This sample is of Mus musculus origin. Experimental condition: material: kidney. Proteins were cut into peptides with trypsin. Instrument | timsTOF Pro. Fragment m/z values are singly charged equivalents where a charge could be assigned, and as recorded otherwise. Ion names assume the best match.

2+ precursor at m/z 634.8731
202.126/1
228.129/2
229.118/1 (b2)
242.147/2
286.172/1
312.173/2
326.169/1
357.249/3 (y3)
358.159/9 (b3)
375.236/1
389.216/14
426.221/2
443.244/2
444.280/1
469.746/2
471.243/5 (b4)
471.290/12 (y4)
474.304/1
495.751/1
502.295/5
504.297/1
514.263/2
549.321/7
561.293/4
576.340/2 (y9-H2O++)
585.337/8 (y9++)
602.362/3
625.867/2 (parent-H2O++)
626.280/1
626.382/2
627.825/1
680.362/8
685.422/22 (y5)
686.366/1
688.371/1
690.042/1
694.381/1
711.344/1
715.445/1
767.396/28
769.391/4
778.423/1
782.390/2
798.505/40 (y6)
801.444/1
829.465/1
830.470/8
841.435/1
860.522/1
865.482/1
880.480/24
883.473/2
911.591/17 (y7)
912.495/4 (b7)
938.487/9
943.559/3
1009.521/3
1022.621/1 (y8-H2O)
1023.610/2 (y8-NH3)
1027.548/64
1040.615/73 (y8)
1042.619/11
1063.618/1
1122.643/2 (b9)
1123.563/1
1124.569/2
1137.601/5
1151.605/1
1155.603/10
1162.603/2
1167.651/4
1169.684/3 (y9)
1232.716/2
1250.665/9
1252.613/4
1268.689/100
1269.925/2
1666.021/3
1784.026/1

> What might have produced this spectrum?
VEELLK[hydroxyisobutyryl]NPLK, 90%

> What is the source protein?
Peroxisomal acyl-coenzyme A oxidase 3 (Acox3, Q9EPL9), residues 93 to 102.

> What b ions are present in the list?
b2, b3, b4, b7 and b9.

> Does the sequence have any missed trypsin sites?
Count: 0.